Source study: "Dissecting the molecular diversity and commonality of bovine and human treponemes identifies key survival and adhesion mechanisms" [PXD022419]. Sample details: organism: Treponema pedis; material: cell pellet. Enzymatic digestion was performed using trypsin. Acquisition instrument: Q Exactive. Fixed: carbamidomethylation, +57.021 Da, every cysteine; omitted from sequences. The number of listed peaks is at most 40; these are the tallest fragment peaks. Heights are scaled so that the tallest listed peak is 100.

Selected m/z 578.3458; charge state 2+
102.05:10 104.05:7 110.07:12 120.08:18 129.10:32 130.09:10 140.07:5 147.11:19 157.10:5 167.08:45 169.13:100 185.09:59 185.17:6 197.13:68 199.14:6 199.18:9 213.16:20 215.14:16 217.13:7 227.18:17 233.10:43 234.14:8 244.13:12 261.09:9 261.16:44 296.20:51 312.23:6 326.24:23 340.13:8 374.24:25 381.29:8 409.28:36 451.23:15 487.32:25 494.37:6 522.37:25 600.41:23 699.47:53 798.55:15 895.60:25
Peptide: EMPVVILINK (99%)
Error: +3.2 ppm
Backbone bonds with an ion: 8 of 9
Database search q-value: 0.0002
From protein: Carboxyl-terminal protease (TPE_1680, S5ZNK7)
Location: 296-305
Measured neutral mass: 1154.677 Da
Order not shown by the fragments: E1-M2
What each peak is:
m/z 102.05: a1
m/z 104.05: imm(M)
m/z 129.10: y1-H2O
m/z 130.09: y1-NH3
m/z 147.11: y1
m/z 233.10: a2
m/z 244.13: y2-NH3
m/z 261.09: b2
m/z 261.16: y2
m/z 296.20: int(PVV)
m/z 312.23: int(VVI)
m/z 326.24: int(VIL)
m/z 340.13: b3-H2O
m/z 374.24: y3
m/z 409.28: int(PVVI)
m/z 487.32: y4
m/z 522.37: int(PVVIL)
m/z 600.41: y5
m/z 699.47: y6
m/z 798.55: y7
m/z 895.60: y8